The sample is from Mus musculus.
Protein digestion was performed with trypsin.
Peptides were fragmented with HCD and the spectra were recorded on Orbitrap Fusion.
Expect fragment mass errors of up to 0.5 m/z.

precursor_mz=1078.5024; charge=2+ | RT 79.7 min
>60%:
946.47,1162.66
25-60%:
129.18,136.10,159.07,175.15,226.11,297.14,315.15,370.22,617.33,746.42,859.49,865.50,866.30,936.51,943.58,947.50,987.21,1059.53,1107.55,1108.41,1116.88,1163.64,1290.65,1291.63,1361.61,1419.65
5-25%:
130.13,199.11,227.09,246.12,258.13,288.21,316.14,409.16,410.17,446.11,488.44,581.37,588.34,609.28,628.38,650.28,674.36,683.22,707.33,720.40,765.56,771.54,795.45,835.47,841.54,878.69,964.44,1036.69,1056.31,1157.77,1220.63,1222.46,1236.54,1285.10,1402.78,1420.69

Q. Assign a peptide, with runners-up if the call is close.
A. LSNMYQEQCISLEEELAR
Estimated confidence: 0.99

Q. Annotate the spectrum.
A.
* 175.15 = y1
* 246.12 = y2
* 617.33 = y5
* 746.42 = y6
* 859.49 = y7
* 946.47 = y8
* 1059.53 = y9
* 1162.66 = y10
* 1290.65 = y11
* 1419.65 = y12
* 315.15 = b3
* 446.11 = b4
* 609.28 = b5
* 866.30 = b7
* 765.56 = y13-H2O 2+
* 297.14 = b3-H2O
* 720.40 = b6-NH3
* 581.37 = a5
* 136.10 = Imm-Y
* 947.50 = y8 M+1
* 1163.64 = y10 M+1
* 1291.63 = y11 M+1
* 1420.69 = y12 M+1

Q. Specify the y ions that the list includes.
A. y1, y2, y5, y6, y7, y8, y9, y10, y11 and y12.

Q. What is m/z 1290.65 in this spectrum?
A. The ion y11 accounts for m/z 1290.65: the last 11 residues (QCISLEEELAR), charge 1+.

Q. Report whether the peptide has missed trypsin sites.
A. Zero.